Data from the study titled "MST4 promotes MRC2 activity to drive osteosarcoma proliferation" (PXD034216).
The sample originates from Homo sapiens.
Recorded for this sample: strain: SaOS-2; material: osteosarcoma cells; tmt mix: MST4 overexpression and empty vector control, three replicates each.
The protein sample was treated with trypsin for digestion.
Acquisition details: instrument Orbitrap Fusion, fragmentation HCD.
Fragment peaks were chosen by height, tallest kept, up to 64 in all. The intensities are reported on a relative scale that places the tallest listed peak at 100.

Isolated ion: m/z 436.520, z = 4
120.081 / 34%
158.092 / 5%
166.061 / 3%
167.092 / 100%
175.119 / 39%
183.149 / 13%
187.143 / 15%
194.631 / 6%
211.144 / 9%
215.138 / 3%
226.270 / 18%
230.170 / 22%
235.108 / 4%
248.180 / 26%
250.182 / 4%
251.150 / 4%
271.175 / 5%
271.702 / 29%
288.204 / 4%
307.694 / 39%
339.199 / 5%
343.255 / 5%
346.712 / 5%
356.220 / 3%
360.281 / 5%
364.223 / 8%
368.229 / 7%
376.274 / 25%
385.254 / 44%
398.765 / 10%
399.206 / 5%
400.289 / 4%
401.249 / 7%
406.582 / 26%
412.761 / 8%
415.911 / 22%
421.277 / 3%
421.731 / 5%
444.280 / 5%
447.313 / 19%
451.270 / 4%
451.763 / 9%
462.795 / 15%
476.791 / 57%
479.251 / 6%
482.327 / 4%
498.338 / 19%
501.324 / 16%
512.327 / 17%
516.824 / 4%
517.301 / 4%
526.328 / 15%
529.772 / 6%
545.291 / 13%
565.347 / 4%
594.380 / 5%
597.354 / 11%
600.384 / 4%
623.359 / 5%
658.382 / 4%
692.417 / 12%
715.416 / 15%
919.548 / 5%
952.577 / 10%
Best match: [TMT6plex]-LRDPLQVH[Carbamidomethyl]LPLR
Certainty: strong, 90%
Close rivals: n/a
Modifications: a TMT 6/10/11-plex tag on the N-terminus and carbamidomethylation on H8; Intensity explained: 43%; Bond coverage: 11 of 11; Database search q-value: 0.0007; Protein: Calcium uniporter protein, mitochondrial (MCU, Q8NE86); Species: Homo sapiens
Fragment assignments:
mz,ion
175.119,y1
288.204,y2
385.254,y3
498.338,y4
692.417,y5
346.712,y5^2
919.548,y7
516.824,y8^2
565.347,y9^2
343.255,b1
250.182,b2^2
307.694,b3^2
356.220,b4^2
412.761,b5^2
952.577,b6
476.791,b6^2
526.328,b7^2
623.359,b8^2
415.911,b8^3
158.092,y1-NH3
271.175,y2-NH3
368.229,y3-NH3
451.763,y7-NH3^2
482.327,b2-NH3
597.354,b3-NH3
339.199,int(PLQ)
230.170,tag ion